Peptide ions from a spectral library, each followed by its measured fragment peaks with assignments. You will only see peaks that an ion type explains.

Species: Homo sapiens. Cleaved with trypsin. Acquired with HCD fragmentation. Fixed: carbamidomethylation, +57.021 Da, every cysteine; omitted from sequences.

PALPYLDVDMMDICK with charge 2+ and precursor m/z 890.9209
282.1809 ... 34 (b3), 307.1432 ... 18 (y2), 374.2042 ... 8 (internal LPY), 379.2340 ... 3 (b4), 420.2264 ... 7 (y3), 535.2540 ... 7 (y4),
542.2944 ... 6 (b5), 666.2894 ... 9 (y5), 703.3260 ... 5 (internal PYLDVD), 750.3322 ... 33 (y12++), 797.3362 ... 18 (y6), 798.3498 ... 8 (y13-NH3++),
806.8720 ... 12 (y13++), 912.3632 ... 20 (y7), 1011.4252 ... 16 (y8), 1097.5219 ... 9 (b10-H2O), 1126.4587 ... 35 (y9), 1239.5387 ... 28 (y10),
1361.6161 ... 3 (b12), 1402.6007 ... 15 (y11), 1499.6559 ... 100 (y12), 1612.7295 ... 3 (y13)
Confidence in the match: very high, 99%

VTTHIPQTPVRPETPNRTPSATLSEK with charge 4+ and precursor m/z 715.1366
201.1231 ... 3 (b2), 211.1186 ... 1 (internal TH-CO), 221.1030 ... 1 (internal TH-H2O), 223.1549 ... 6 (internal HI-CO), 226.1184 ... 1 (internal PQ), 239.1133 ... 9 (internal TH),
251.1497 ... 7 (internal HI), 258.1446 ... 2 (y2-H2O), 276.1548 ... 2 (y2), 284.1599 ... 3 (b3-H2O), 334.1866 ... 1 (internal THI-H2O), 340.1611 ... 3 (internal TTH),
352.1971 ... 8 (internal THI), 363.1865 ... 4 (y3), 411.2343 ... 6 (a4), 421.2183 ... 3 (b4-H2O), 439.2290 ... 18 (b4), 453.2446 ... 2 (internal TTHI),
524.3181 ... 8 (a5), 534.3028 ... 2 (b5-H2O), 552.3130 ... 22 (b5), 639.8425 ... 8 (y23++++), 640.0931 ... 11 (y23++++ iso1), 660.6823 ... 1 (y18+++),
665.1042 ... 12 (y24++++), 665.3544 ... 17 (y24++++ iso1), 690.3664 ... 6 (y25++++), 690.6171 ... 10 (y25++++ iso1), 692.8617 ... 1 (y13-NH3++), 693.3655 ... 1 (y13-NH3++ iso1),
701.3693 ... 6 (y13++), 710.6312 ... 9 (p-H2O++++), 710.8817 ... 15 (p-NH3++++), 711.1318 ... 12 (p-NH3++++ iso1), 728.8978 ... 1 (b13++), 737.0554 ... 1 (y20+++),
737.3894 ... 2 (b20+++), 761.0710 ... 1 (b21+++), 769.4063 ... 100 (y21+++), 794.7545 ... 2 (b22+++), 807.1007 ... 22 (y22+++), 814.4166 ... 2 (y15++),
832.4421 ... 3 (y8), 852.7869 ... 6 (y23+++), 861.4602 ... 2 (b24+++), 886.4695 ... 7 (y24+++), 904.4726 ... 3 (b25+++), 920.1510 ... 1 (y25+++),
933.4839 ... 2 (y9), 990.5257 ... 1 (y18++), 1041.0502 ... 2 (y19++), 1145.0994 ... 1 (y21-NH3++), 1153.6061 ... 12 (y21++)
Confidence in the match: very high, 99%

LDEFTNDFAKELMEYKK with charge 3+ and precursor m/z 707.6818
147.1127 ... 16 (y1), 201.1231 ... 66 (a2), 217.0813 ... 5 (internal DE-CO), 229.1179 ... 96 (b2), 231.1123 ... 5 (internal FT-H2O), 245.0763 ... 34 (internal DE),
249.1231 ... 15 (internal FT), 257.1963 ... 5 (y2-H2O), 261.0899 ... 2 (internal ME), 275.2071 ... 17 (y2), 277.1177 ... 7 (internal EF), 292.1648 ... 15 (internal YK),
330.1656 ... 9 (a3), 331.1242 ... 9 (internal TND), 340.1501 ... 2 (b3-H2O), 358.1602 ... 30 (b3), 377.1460 ... 2 (internal NDF), 392.1448 ... 10 (internal DEF),
421.2071 ... 2 (internal EYK), 424.1540 ... 2 (internal MEY), 438.2702 ... 30 (y3), 477.2321 ... 2 (a4), 478.1930 ... 6 (internal FTND), 505.2287 ... 2 (b4),
534.7922 ... 9 (y8++), 549.3002 ... 2 (y4-H2O), 567.3126 ... 12 (y4), 570.3109 ... 2 (y9++), 570.8107 ... 2 (y9++ iso1), 643.8424 ... 11 (y10++),
692.3481 ... 3 (y11-H2O++), 698.3536 ... 17 (y5), 701.3558 ... 11 (y11++), 749.8657 ... 5 (y12-NH3++), 758.3788 ... 29 (y12++), 799.8961 ... 6 (y13-H2O++),
800.3930 ... 9 (y13-NH3++), 808.9012 ... 81 (y13++), 811.4363 ... 19 (y6), 873.4293 ... 9 (y14-H2O++), 882.4348 ... 74 (y14++), 922.4672 ... 7 (y7-H2O),
937.9501 ... 27 (y15-H2O++), 940.4804 ... 22 (y7), 946.9554 ... 90 (y15++), 995.4640 ... 16 (y16-H2O++), 1004.4697 ... 100 (y16++), 1068.5753 ... 14 (y8),
1139.6097 ... 17 (y9), 1286.6844 ... 11 (y10), 1310.5907 ... 7 (b11), 1401.7013 ... 8 (y11), 1515.7479 ... 7 (y12), 1616.7993 ... 2 (y13)
Confidence in the match: very high, 99%

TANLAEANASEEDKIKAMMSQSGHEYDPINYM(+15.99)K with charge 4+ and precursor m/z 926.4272
259.1394 ... 6 (a3), 287.1345 ... 94 (b3), 288.1183 ... 5 (internal ASE), 294.1478 ... 13 (y2), 299.1705 ... 12 (internal ANL), 372.2234 ... 23 (a4),
382.2069 ... 7 (b4-H2O), 383.1919 ... 6 (b4-NH3), 400.2182 ... 33 (b4), 443.2602 ... 6 (a5), 453.2447 ... 10 (b5-H2O), 454.2273 ... 13 (b5-NH3),
457.2099 ... 13 (y3), 471.2555 ... 15 (b5), 571.2531 ... 12 (y4), 582.2869 ... 4 (b6-H2O), 583.2725 ... 5 (b6-NH3), 600.2979 ... 9 (b6),
663.2932 ... 5 (y10++), 717.3912 ... 17 (y6-CH4SO), 781.3898 ... 58 (y6), 879.3927 ... 6 (y7-NH3), 883.3995 ... 7 (y31++++), 883.6522 ... 18 (y31++++ iso1),
883.9026 ... 9 (y31++++ iso2), 896.4181 ... 7 (y7), 922.1664 ... 19 (p-NH3++++), 922.4152 ... 18 (p-NH3++++ iso1), 949.7546 ... 12 (y24+++), 973.4358 ... 10 (y25+++),
1009.4202 ... 7 (y17++), 1011.4493 ... 27 (y26+++), 1035.1295 ... 43 (y27+++), 1059.4786 ... 16 (y8), 1078.1442 ... 70 (y28+++), 1101.8228 ... 100 (y29+++),
1139.5177 ... 17 (y30+++), 1177.5317 ... 15 (y31+++), 1177.8651 ... 40 (y31+++ iso1), 1188.5208 ... 9 (y9), 1194.0624 ... 5 (y20++), 1424.1320 ... 9 (y24++),
1459.6412 ... 7 (y25++)
Confidence in the match: very high, 99%

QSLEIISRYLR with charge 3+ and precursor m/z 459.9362
173.1298 ... 5 (internal SL-CO), 175.1200 ... 12 (y1), 188.1048 ... 1 (a2), 198.0884 ... 7 (b2-H2O), 199.0724 ... 2 (b2-NH3), 201.1250 ... 2 (internal SL),
215.1404 ... 4 (internal LE-CO), 243.1355 ... 7 (internal LE), 304.1879 ... 1 (y4++), 311.1740 ... 1 (b3-H2O), 312.1557 ... 2 (b3-NH3), 330.1672 ... 1 (internal SLE),
347.7058 ... 13 (y5++), 395.2419 ... 1 (y6-H2O++), 404.2479 ... 30 (y6++), 440.2168 ... 5 (b4-H2O), 441.2020 ... 2 (b4-NH3), 451.2697 ... 5 (y3),
453.9321 ... 100 (p-H2O+++), 516.3059 ... 24 (y8-H2O++), 525.3119 ... 72 (y8++), 553.2988 ... 5 (b5-H2O), 581.8545 ... 35 (y9++), 616.3683 ... 4 (y10-H2O++),
625.3701 ... 28 (y10++), 677.3757 ... 16 (y5-NH3), 790.4601 ... 8 (y6-NH3)
Confidence in the match: very high, 99%